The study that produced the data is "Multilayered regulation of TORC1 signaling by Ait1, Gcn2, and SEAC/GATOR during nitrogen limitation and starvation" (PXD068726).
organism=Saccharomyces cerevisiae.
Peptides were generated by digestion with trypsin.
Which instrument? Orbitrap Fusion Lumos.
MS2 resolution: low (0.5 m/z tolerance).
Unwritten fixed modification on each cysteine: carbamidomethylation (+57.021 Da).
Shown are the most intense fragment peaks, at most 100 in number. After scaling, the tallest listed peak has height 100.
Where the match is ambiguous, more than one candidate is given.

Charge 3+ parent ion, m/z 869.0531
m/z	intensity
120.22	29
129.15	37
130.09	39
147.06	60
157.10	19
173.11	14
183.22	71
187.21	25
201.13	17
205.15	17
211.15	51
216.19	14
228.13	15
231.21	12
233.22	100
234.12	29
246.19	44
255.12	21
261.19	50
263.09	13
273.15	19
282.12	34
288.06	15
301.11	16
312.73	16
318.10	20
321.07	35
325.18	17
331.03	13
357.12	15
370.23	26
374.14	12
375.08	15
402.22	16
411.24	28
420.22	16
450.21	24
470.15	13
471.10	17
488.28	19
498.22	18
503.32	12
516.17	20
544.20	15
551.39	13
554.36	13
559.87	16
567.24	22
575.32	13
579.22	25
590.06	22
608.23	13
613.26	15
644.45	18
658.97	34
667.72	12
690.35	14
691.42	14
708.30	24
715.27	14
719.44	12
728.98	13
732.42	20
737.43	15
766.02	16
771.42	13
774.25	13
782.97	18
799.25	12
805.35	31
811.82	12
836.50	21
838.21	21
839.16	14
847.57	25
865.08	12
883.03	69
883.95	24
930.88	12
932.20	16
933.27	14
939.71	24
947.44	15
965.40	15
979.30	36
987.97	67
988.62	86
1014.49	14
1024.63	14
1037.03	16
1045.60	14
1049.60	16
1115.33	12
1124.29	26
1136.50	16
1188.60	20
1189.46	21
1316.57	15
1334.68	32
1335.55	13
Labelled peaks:
y1-H2O 129.15
y1-NH3 130.09
y1 147.06
a2 233.22
y2 234.12
b2 261.19
b3 318.10
y3 321.07
y4 450.21
b5-NH3 516.17
y5 579.22
b6-NH3 613.26
y12-H3PO4++ 667.72
y6 708.30
y13-H3PO4++ 732.42
y16-H3PO4++ 883.03
y8-H2O 947.44
y8 965.40
y17++ 988.62
y18++ 1037.03
y10 1136.50
Suggested sequence: LFGTNPIAETEES[+79.9663]GNEKEEESSK
Probability correct: 0.95
Mods: phosphorylation on S13
Elemental formula: C105H166N27O48P
Monoisotopic mass: 2604.1116 Da
Bond coverage: 12 of 22
From protein: Nucleolar protein 12 (NOP12, Q08208)
Protein's organism: Saccharomyces cerevisiae
Measured neutral mass: 2604.137 Da
Order not fixed by the main ion series: L1-F2, T4-N5, I7-S13, G14-N15, E16-K17